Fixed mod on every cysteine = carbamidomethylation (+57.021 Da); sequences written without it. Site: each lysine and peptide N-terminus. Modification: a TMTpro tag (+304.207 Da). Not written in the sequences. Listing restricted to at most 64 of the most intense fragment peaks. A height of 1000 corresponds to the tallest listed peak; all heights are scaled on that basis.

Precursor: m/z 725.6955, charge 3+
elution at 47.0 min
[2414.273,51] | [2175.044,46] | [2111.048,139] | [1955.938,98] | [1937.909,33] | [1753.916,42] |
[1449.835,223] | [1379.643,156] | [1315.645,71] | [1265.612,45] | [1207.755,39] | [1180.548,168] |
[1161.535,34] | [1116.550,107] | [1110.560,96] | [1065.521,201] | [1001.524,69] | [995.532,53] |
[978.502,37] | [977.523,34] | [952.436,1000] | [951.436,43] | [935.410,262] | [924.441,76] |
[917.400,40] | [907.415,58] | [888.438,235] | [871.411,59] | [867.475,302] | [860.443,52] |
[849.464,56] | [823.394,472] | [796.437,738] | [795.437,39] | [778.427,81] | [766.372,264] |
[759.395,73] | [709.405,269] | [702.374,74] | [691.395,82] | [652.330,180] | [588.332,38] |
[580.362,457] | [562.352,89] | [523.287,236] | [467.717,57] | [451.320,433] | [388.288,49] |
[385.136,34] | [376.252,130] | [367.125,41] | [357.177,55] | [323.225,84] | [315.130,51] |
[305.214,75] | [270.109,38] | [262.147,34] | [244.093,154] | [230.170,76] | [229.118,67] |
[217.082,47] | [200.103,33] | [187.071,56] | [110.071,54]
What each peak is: 451.320 y1 +K, 580.362 y2 +E, 709.405 y3 +E, 796.437 y4 +S, 867.475 y5 +A, 995.532 y6 +Q, 1110.560 y7 +D, 376.252 b1 +A, 523.287 b2 +M[Oxidation], 652.330 b3 +E, 766.372 b4 +N, 823.394 b5 +G, 952.436 b6 +E, 1065.521 b7 +I, 1180.548 b8 +D, 1379.643 b10 +QA, 562.352 y2-H2O, 691.395 y3-H2O, 778.427 y4-H2O, 849.464 y5-H2O, 977.523 y6-H2O, 978.502 y6-NH3, 588.332 b3-CH4SO, 702.374 b4-CH4SO, 759.395 b5-CH4SO, 888.438 b6-CH4SO, 935.410 b6-NH3, 1001.524 b7-CH4SO, 1116.550 b8-CH4SO, 1315.645 b10-CH4SO, 924.441 a6, 187.071 int GE, 200.103 int QA, 217.082 int SE, 229.118 int ID, 244.093 int EN, 315.130 int DQA, 357.177 int IDQ, 305.214 cleaved tag
Putative IDs:
  AM[Oxidation]ENGEIDQASEEK, probability 99%
Modified residues: oxidation on M2 | Chemical formula: C77[13C]14H149N19[15N]4O35S | Protein: Oxysterol-binding protein-related protein 1 (Osbpl1a, Q8K4M9)

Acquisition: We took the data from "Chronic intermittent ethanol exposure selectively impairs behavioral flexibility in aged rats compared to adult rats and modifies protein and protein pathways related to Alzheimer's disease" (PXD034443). The analysed material came from Rattus norvegicus. Conditions of this sample: material: hippocampus; time: young adult (8 weeks old at start); tmt mix: ethanol gavage and water gavage rats; fraction: 5. The proteins had been digested by trypsin. The experiment used Q Exactive HF as its mass spectrometer.